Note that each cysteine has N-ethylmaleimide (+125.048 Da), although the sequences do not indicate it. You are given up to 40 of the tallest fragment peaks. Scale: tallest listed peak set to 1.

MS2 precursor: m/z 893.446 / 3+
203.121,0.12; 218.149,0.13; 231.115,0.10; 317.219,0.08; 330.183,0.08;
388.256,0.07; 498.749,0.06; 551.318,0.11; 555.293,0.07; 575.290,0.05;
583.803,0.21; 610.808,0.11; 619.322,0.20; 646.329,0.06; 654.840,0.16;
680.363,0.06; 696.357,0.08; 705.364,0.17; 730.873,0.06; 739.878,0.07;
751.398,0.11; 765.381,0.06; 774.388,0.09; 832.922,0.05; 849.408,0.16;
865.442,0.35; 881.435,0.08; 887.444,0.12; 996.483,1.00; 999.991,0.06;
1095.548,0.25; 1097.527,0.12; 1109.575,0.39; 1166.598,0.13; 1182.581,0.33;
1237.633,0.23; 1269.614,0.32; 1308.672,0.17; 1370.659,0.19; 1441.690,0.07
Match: MVVLSHNTNIGAATSSVMNAEYAVAK
Certainty: very high
Chemical formula: C114H188N32O38S2; Theoretical neutral mass: 2677.3204 Da; Explained intensity: 75%; Backbone bonds with an ion: 17 of 25; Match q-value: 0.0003; Source protein: Aspartate-semialdehyde dehydrogenase (FGENESH: predicted gene_12.232, A0A0K3CSP2); Position in protein: 335-360; Organism: Rhodotorula toruloides; Measured neutral mass: 2677.316 Da; Stretches of unproven order: M1-V2, L4-N9, V17-M18, A25-K26
Assigned peaks:
203.121,0.12 = a2; 218.149,0.13 = y2; 231.115,0.10 = b2; 317.219,0.08 = y3; 330.183,0.08 = b3;
388.256,0.07 = y4; 498.749,0.06 = b9++; 551.318,0.11 = y5; 555.293,0.07 = b10++; 575.290,0.05 = b11-NH3++;
583.803,0.21 = b11++; 610.808,0.11 = b12-NH3++; 619.322,0.20 = b12++; 646.329,0.06 = b13-NH3++; 654.840,0.16 = b13++;
680.363,0.06 = y6; 696.357,0.08 = b14-H2O++; 705.364,0.17 = b14++; 730.873,0.06 = unknown; 739.878,0.07 = b15-H2O++;
751.398,0.11 = y7; 765.381,0.06 = unknown; 774.388,0.09 = unknown; 832.922,0.05 = b17-H2O++; 849.408,0.16 = unknown;
865.442,0.35 = y8; 881.435,0.08 = unknown; 887.444,0.12 = precursor-H2O+++; 996.483,1.00 = unknown; 999.991,0.06 = b20++;
1095.548,0.25 = y10; 1097.527,0.12 = unknown; 1109.575,0.39 = b10; 1166.598,0.13 = b11; 1182.581,0.33 = y11;
1237.633,0.23 = b12; 1269.614,0.32 = y12; 1308.672,0.17 = b13; 1370.659,0.19 = y13; 1441.690,0.07 = y14

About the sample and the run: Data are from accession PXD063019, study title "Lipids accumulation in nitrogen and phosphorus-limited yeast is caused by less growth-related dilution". Species in the dataset: Yarrowia lipolytica and Rhodotorula toruloides. Sample conditions: strain: IFO0880; material: cells; method: label-free data-dependent acquisition, Orbitrap Fusion Lumos. Proteins were subjected to digestion with trypsin. Method used for fragmentation: HCD.